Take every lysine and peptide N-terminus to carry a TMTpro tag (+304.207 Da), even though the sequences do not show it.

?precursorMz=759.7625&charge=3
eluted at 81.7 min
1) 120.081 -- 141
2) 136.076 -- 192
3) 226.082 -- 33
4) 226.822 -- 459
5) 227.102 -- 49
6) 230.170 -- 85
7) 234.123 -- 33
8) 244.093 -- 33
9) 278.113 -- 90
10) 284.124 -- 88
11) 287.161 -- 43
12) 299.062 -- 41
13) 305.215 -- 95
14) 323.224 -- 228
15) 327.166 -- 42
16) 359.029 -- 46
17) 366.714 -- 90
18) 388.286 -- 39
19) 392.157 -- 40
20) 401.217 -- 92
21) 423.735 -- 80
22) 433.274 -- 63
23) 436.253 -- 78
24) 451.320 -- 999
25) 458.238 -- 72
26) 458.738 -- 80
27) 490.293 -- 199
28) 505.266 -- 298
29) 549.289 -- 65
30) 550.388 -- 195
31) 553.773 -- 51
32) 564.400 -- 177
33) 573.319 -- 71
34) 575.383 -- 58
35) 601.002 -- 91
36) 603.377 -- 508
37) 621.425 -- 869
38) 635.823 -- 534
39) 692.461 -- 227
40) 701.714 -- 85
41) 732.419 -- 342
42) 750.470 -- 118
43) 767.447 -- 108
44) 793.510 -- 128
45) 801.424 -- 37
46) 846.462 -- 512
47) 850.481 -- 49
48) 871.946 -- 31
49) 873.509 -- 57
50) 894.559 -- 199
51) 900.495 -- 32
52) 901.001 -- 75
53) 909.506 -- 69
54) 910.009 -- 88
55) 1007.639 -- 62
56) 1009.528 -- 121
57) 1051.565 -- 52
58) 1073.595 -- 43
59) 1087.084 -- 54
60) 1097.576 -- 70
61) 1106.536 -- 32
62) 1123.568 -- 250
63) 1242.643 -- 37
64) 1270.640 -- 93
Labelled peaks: 120.081 imm F, 136.076 imm Y, 226.082 internal-EN-H2O, 244.093 internal-EN, 278.113 internal-NY, 305.215 cleaved tag, 392.157 internal-NYN, 433.274 b2, 451.320 y1, 490.293 b3, 564.400 y2, 575.383 a4, 603.377 b4, 621.425 y3, 692.461 y4, 732.419 b5, 793.510 y5, 846.462 b6, 894.559 y6, 1007.639 y7, 1009.528 b7, 1106.536 b8-NH3, 1123.568 b8, 1242.643 a9, 1270.640 b9
Likeliest peptide: GAGIENYNFITTAGLK [99%]
Precursor mass error: -0.2 ppm
Precursor neutral mass: 2276.266 Da
Termini: one end was not made by the enzyme

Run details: Digested with trypsin. The mass spectrometer was Orbitrap Fusion Lumos.